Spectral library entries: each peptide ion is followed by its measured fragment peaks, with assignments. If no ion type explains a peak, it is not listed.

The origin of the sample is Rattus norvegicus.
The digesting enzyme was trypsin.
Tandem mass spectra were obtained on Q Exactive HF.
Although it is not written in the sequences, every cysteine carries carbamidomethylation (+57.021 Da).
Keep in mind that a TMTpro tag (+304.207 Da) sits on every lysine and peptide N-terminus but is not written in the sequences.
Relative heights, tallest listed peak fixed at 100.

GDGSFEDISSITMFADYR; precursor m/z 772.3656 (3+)
120.081/42 <imm(F)>
136.076/6 <imm(Y)>
173.128/4 <int(IS-CO)>
175.119/12 <y1>
201.123/8 <int(IS)>
227.066/4 <int(ED-H2O)>
245.077/6 <int(ED)>
277.118/5 <int(FE)>
305.214/4 <cleaved tag>
321.156/4 <y2-NH3>
334.140/3 <int(FAD)>
338.182/55 <y2>
392.145/7 <int(FED)>
453.209/5 <y3>
477.263/7 <b2>
524.246/5 <y4>
534.284/7 <b3>
593.322/4 <a4>
603.306/17 <b4-H2O>
621.316/46 <b4>
671.315/18 <y5>
740.389/6 <a5>
750.373/9 <b5-H2O>
768.383/32 <b5>
802.355/19 <y6>
897.427/22 <b6>
903.403/52 <y7>
994.443/7 <b7-H2O>
1012.454/100 <b7>
1016.487/14 <y8>
1103.519/21 <y9>
1125.539/9 <b8>
1172.539/3 <y10-H2O>
1190.551/40 <y10>
1194.560/4 <b9-H2O>
1212.569/6 <b9>
1281.591/9 <b10-H2O>
1303.637/4 <y11>
1418.662/4 <y12>
Chance of being right: 0.99

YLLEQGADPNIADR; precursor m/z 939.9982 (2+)
175.119/13 <y1>
212.103/2 <int(PN)>
305.214/3 <cleaved tag>
325.187/2 <int(PNI)>
361.183/1 <y3>
440.282/4 <a1>
468.277/12 <b1>
511.251/1 <int(PNIAD)>
553.367/1 <a2>
571.283/1 <y5-NH3>
581.361/11 <b2>
666.451/1 <a3>
667.351/1 <y6-H2O>
668.336/3 <y6-NH3>
685.362/100 <y6>
694.445/8 <b3>
800.389/1 <y7>
823.488/9 <b4>
928.447/3 <y9>
930.989/2 <prec-H2O^2+>
951.547/4 <b5>
1008.568/2 <b6>
1039.478/2 <y10-NH3>
1056.506/4 <y10>
1079.606/3 <b7>
1177.607/1 <b8-NH3>
1185.549/5 <y11>
1194.631/23 <b8>
1298.633/5 <y12>
1411.717/6 <y13>
1704.862/2 <b13>
Chance of being right: 0.99

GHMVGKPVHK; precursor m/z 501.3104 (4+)
110.071/34 <imm(H)>
305.214/23 <cleaved tag>
362.236/16 <b1>
451.320/41 <y1>
471.300/8 <a2>
490.331/14 <int(GK)>
499.295/100 <b2>
570.370/3 <y2-H2O>
588.379/76 <y2>
589.402/10 <int(VGK)>
602.340/9 <a3>
630.335/35 <b3>
687.447/3 <y3>
701.408/7 <a4>
720.439/5 <int(MVGK)>
729.403/13 <b4>
784.500/50 <y4>
786.425/17 <b5>
1190.732/15 <a6>
1216.802/4 <y5>
1218.726/71 <b6>
1273.823/24 <y6>
1372.889/27 <y7>
1386.854/9 <a8>
1414.852/11 <b8>
1503.933/5 <y8>
2002.219/17 <prec>
Chance of being right: 0.99

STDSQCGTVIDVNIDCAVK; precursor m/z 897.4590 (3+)
200.139/7 <int(NI-CO)>
214.118/5 <int(VN)>
228.134/6 <int(NI)>
229.118/5 <int(ID)>
301.096/24 <int(CGT-H2O)>
305.214/8 <cleaved tag>
319.107/7 <int(CGT)>
328.187/8 <int(VID)>
329.145/7 <int(DVN)>
343.161/4 <int(NID)>
347.102/4 <int(DCA)>
392.246/7 <b1>
442.230/9 <int(IDVN)>
451.320/100 <y1>
493.294/5 <b2>
550.388/52 <y2>
608.321/34 <b3>
621.425/30 <y3>
695.353/21 <b4>
781.456/40 <y4>
795.417/7 <a5>
805.401/21 <b5-H2O>
823.411/95 <b5>
878.467/4 <y5-H2O>
955.447/6 <a6>
965.429/6 <b6-H2O>
983.442/24 <b6>
1009.567/19 <y6>
1040.463/23 <b7>
1106.584/4 <y7-NH3>
1113.514/12 <a8>
1123.500/91 <b8-H2O>
1123.609/31 <y7>
1141.511/67 <b8>
1212.585/6 <a9>
1222.568/59 <b9-H2O>
1222.679/7 <y8>
1240.580/42 <b9>
1320.683/4 <y9-NH3>
1335.651/5 <b10-H2O>
1337.706/15 <y9>
1353.666/24 <b10>
1450.680/9 <b11-H2O>
1450.793/8 <y10>
1468.691/20 <b11>
1567.760/7 <b12>
Chance of being right: 0.99

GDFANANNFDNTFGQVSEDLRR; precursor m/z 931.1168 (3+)
112.087/2 <imm(R-NH3)>
120.081/5 <imm(F)>
175.119/12 <y1>
186.087/2 <int(AN)>
222.655/3 <y3^2+>
427.277/3 <y3-NH3>
444.304/11 <y3>
477.262/6 <b2>
542.303/2 <y4-NH3>
559.331/4 <y4>
624.331/7 <b3>
695.368/10 <b4>
758.379/5 <y6-NH3>
775.405/3 <y6>
809.411/10 <b5>
857.447/4 <y7-NH3>
874.473/2 <y7>
880.448/8 <b6>
994.491/5 <b7>
1042.527/7 <y9-NH3>
1059.553/4 <y9>
1091.507/2 <b8-NH3>
1108.533/5 <b8>
1189.597/4 <y10-NH3>
1206.623/3 <y10>
1255.602/3 <b9>
1290.652/2 <y11-NH3>
1307.670/2 <y11>
1353.603/2 <b10-NH3>
1370.629/5 <b10>
1404.690/7 <y12-NH3>
1421.712/33 <y12>
1519.714/2 <y13-NH3>
1536.739/2 <y13>
1568.697/2 <b12-NH3>
1585.719/2 <b12>
1683.807/2 <y14>
1780.826/2 <y15-NH3>
1797.848/2 <y15>
1982.928/2 <y17>
2096.973/2 <y18>
2168.012/2 <y19>
2298.055/4 <y20-NH3>
2315.078/22 <y20>
2791.331/100 <prec>
Chance of being right: 0.99